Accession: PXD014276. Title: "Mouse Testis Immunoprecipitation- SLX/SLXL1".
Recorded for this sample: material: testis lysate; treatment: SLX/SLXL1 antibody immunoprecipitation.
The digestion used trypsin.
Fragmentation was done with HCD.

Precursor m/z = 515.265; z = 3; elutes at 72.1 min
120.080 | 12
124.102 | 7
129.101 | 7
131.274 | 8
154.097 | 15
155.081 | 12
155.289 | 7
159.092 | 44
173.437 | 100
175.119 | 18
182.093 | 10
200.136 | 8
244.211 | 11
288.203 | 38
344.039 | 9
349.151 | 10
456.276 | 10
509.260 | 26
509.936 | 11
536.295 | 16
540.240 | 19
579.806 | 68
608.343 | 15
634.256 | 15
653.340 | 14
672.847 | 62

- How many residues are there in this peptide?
  12 amino acid residues.

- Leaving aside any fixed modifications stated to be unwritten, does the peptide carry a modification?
  Yes, modified as follows: carbamidomethylation on C5.

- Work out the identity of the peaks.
  159.092 = Imm-W, 175.119 = y1, 182.093 = b2-H2O, 288.203 = y2, 456.276 = y7²⁺, 509.260 = precursor-H2O³⁺, 536.295 = y8²⁺, 579.806 = y9²⁺, 672.847 = y10²⁺

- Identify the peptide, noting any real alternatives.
    QAWSC(cam)LQRPEIR (99%)